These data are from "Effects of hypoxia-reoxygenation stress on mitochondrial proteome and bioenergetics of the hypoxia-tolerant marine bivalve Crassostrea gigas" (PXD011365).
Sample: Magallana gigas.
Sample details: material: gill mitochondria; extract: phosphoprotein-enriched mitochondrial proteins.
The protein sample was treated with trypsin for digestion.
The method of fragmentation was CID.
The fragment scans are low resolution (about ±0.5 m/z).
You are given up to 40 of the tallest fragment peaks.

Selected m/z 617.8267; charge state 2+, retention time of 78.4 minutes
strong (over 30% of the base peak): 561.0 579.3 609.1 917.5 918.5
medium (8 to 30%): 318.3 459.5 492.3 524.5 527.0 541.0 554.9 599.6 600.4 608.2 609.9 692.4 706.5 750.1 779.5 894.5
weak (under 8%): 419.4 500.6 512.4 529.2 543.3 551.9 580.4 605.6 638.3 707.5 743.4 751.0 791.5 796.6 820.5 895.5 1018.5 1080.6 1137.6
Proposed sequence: PGYPNPTFTLK
Confidence: very high
Modified residues: none; Formula: C59H87N13O16; Intensity explained: 55%; Bond coverage: 5 of 10
Interpreted peaks:
- 706.5: y6
- 820.5: y7
- 917.5: y8
- 459.5: y8^2+
- 1080.6: y9
- 541.0: y9^2+
- 1137.6: y10
- 318.3: b3
- 529.2: b5
- 512.4: b5-17
- 608.2: b6-18
- 609.1: p-18^2+
- 707.5: y6 isotope
- 918.5: y8 isotope